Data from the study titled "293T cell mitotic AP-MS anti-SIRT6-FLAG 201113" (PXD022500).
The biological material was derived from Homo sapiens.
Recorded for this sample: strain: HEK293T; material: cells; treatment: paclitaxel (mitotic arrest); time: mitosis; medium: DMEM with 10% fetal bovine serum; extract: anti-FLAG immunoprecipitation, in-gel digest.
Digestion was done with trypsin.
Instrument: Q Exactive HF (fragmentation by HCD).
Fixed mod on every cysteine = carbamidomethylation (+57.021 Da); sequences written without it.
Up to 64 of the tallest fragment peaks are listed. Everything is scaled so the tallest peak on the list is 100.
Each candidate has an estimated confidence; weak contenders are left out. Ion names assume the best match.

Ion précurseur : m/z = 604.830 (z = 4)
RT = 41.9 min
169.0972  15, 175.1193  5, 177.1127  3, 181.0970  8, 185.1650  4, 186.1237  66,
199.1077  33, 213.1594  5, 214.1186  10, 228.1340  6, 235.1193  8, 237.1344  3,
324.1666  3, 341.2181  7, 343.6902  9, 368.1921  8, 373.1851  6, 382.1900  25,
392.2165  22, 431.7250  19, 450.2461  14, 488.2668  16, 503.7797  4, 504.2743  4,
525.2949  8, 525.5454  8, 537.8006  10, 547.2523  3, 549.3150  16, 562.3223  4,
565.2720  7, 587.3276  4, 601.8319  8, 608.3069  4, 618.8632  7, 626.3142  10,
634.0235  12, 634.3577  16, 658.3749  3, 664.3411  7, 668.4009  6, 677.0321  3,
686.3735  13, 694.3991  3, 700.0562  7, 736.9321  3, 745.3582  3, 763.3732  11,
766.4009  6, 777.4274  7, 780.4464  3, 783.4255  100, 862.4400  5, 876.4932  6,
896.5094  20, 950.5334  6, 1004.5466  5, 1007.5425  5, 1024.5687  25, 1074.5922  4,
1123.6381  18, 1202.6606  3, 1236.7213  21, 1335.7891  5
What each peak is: no ion series assigned
What it could be: no confident match
Neutral mass: 2415.291 Da